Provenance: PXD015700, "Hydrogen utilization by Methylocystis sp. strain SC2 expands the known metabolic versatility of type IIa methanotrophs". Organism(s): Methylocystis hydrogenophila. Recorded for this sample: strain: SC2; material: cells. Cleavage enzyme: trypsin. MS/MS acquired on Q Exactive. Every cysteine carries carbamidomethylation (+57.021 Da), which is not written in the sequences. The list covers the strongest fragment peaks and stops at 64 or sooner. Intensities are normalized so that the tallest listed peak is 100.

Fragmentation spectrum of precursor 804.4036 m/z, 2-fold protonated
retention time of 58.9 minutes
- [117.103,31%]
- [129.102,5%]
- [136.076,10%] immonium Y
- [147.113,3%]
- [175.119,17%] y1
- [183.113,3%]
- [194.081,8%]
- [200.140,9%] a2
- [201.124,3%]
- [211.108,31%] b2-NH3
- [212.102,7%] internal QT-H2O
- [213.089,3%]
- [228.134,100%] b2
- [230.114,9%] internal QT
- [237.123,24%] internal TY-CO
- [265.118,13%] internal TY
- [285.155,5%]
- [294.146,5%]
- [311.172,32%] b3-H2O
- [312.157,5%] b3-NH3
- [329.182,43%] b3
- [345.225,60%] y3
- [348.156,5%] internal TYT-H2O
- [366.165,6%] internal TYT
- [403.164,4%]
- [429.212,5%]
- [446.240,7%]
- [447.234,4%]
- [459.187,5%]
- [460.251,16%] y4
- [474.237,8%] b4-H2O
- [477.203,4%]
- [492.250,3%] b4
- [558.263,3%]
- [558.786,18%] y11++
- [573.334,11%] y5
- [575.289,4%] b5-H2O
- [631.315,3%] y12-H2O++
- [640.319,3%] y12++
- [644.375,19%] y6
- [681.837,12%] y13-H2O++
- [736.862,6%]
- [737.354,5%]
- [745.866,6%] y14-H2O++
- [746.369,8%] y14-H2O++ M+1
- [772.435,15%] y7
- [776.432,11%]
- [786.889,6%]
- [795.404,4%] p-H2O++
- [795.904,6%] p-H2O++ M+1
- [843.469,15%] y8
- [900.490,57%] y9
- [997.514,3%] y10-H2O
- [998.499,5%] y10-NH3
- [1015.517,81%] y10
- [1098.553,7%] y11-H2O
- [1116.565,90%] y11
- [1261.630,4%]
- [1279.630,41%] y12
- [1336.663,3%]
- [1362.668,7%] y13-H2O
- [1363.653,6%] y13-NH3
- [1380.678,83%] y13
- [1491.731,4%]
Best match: VQTYTDGAQALDGLR [0.99]
Modifications: none
Elemental formula: C68H110N20O25
Calculated mass: 1606.7951 Da
Precursor mass error: -1.5 ppm
Explained intensity: 87%
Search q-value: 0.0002
Observed mass: 1606.793 Da